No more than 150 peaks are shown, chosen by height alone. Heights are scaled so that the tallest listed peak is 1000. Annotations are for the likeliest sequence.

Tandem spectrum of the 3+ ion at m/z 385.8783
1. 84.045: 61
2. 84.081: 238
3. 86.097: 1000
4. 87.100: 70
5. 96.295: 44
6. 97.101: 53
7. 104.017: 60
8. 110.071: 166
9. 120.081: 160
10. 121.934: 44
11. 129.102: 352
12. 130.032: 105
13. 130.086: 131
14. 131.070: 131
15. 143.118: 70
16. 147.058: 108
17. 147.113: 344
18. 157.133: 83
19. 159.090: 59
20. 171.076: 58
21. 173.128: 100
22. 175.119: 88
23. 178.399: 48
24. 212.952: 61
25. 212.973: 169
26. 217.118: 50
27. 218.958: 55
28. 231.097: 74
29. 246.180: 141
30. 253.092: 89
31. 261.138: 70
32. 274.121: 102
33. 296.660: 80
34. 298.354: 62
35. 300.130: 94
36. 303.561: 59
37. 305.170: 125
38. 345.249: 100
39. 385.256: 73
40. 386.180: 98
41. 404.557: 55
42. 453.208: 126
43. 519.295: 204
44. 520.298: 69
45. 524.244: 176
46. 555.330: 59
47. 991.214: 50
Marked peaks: 86.10: imm. L/I; 129.10: y1-18; 147.11: y1; 84.08: imm. K-17; 519.30: y4; 524.24: b5; 110.07: imm. H; 246.18: y2; 130.09: y1-17; 453.21: b4; 274.12: C(pam)V internal; 173.13: y3^2+; 345.25: y3; 253.09: HD internal; 87.10: imm. L/I isotope; 520.30: y4 isotope
Putative peptide: SLHDALC(pam)VVK (prob. 99%)
Modifications: propionamide on C7; Mass error: +1.1 ppm; Intensity explained: 59%; Protein: T-complex protein 1 subunit alpha (TCP1, Q32L40); Species: Bos taurus; Measured neutral mass: 1154.613 Da; Residues whose order the peaks leave open: S1-D4

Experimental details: Sample source (organism): Bos taurus. Experimental condition: strain: German Holstein; material: kidney cortex and medulla; medium: total mixed ration, 15% crude protein. Proteolysis: trypsin. The instrument was Q Exactive HF.